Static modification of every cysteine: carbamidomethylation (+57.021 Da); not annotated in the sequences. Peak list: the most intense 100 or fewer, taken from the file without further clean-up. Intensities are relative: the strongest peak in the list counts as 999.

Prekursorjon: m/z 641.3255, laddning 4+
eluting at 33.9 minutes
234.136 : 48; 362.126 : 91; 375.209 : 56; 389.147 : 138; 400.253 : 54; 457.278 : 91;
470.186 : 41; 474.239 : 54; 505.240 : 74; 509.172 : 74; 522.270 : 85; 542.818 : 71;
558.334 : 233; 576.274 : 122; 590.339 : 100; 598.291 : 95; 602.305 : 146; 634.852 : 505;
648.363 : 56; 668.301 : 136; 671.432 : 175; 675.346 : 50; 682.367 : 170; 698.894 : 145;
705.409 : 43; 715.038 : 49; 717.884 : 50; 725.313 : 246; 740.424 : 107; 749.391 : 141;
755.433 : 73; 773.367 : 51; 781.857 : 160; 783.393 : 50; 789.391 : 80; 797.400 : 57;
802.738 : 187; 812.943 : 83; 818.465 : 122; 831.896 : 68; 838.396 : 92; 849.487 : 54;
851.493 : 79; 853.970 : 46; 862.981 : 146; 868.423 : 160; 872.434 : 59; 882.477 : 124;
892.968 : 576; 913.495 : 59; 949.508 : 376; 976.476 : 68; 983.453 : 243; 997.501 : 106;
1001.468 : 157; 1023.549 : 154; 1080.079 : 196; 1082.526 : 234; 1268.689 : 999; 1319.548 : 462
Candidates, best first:
1. GVCSNFLCDLKPGDEAKITGPVGK, firm, 99%
Modified residues: only the fixed ones; Chemical formula: C110H180N30O36S2; Precursor error: +4.3 ppm; Share of listed intensity explained: 46%; Backbone bonds with an ion: 13 of 23; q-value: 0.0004; Neutral mass: 2561.273 Da; Residues whose order the peaks leave open: G1-V2, P12-I18, P21-K24
Assigned peaks: 1268.689 [y13], 892.968 [y17 2+], 634.852 [y13 2+], 949.508 [y18 2+], 558.334 [y6], 1080.079 [y20 2+], 802.738 [y22 3+], 682.367 [y19 3+], 602.305 [y22 4+], 698.894 [y14 2+], 749.391 [y21 3+], 457.278 [y5], 812.943 [y16 2+], 755.433 [y15 2+], 400.253 [y4], 470.186 [PGDEA internal]

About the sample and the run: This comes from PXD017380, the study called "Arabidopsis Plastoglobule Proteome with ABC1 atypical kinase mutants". Material from Arabidopsis thaliana was analysed. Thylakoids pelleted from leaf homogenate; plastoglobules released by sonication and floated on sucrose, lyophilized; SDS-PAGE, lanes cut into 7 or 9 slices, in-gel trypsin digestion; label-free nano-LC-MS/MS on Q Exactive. Sample details: strain: Col-0; time: 2.5 weeks growth; medium: soil, 16 hour photoperiod. Enzyme used for proteolysis: trypsin. Source instrument: Q Exactive.